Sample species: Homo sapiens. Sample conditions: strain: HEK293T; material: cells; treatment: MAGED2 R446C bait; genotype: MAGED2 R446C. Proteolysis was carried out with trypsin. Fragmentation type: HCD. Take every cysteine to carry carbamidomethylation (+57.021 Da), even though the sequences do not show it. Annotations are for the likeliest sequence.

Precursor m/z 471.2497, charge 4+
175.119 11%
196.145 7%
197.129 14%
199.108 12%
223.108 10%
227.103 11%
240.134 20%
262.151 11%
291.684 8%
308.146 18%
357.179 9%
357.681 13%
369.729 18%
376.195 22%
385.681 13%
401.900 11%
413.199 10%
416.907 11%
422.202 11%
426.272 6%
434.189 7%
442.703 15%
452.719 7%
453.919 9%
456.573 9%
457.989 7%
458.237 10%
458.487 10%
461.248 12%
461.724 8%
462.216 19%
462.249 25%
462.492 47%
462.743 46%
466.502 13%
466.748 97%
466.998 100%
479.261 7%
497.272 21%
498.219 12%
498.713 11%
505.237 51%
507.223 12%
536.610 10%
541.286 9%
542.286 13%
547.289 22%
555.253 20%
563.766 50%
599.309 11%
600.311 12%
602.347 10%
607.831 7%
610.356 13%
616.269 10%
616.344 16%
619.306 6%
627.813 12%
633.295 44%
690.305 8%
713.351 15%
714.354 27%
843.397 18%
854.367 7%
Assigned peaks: y(1)+ at 175.119, b(2)-H2O+ at 240.134, y(2)+ at 262.151, y(5)-H2O++ at 308.146, int LEN at 357.179, b(6)-H2O++ at 369.729, y(3)+ at 376.195, y(6)++ at 385.681, b(7)-H2O++ at 426.272, y(7)-NH3++ at 434.189, y(7)++ at 442.703, y(11)+++ at 456.573, precursor-H2O++++ at 466.748, precursor-NH3++++ at 466.998, b(4)-H2O+ at 497.272, y(8)-H2O++ at 498.219, y(8)-NH3++ at 498.713, y(4)+ at 505.237, y(8)++ at 507.223, y(13)+++ at 542.286, y(9)-NH3++ at 555.253, y(9)++ at 563.766, b(5)-H2O+ at 610.356, y(5)-NH3+ at 616.269, b(10)-H2O++ at 616.344, y(10)-NH3++ at 619.306, y(10)++ at 627.813, y(5)+ at 633.295
Proposed sequence: EKKELKLENHQENSR
Est. probability: 0.99
Chemical formula: C78H132N26O28; Mass error: -0.4 ppm; Matched intensity: 57%; Source protein: Cell growth-regulating nucleolar protein (LYAR, Q9NX58); Organism: Homo sapiens